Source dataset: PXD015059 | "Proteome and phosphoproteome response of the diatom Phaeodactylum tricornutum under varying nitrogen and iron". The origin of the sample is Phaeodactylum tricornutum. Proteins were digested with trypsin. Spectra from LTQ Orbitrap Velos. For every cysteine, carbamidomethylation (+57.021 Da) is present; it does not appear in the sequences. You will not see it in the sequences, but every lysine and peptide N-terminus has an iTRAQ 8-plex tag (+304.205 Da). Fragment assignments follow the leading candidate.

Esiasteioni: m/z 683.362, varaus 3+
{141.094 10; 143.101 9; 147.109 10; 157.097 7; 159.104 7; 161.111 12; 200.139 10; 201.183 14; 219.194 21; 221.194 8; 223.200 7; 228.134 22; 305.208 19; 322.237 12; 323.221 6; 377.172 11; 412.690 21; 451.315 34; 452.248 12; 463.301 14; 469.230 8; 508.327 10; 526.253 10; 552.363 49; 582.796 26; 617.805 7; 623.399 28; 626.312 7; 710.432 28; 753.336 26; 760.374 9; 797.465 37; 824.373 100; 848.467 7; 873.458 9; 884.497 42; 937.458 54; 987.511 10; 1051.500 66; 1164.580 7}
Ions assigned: {"451.32": "y1", "552.36": "y2", "623.40": "y3", "710.43": "y4", "797.47": "y5", "884.50": "y6", "452.25": "b1", "753.34": "b4", "824.37": "b5", "937.46": "b6", "1051.50": "b7", "1164.58": "b8", "760.37": "b5-CH4SO", "873.46": "b6-CH4SO", "200.14": "int. IN-CO", "228.13": "int. IN"}
Likeliest peptide: M(ox)ADDAINLSSSATK
Estimated confidence: 0.99
Calculated mass: 2047.0717 Da
Cleavages seen: 11 of 13
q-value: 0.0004
From protein: Uncharacterized protein (PHATRDRAFT_42663, B7FP39)
Location: 558-571
Protein's organism: Phaeodactylum tricornutum
Precursor neutral mass: 2047.064 Da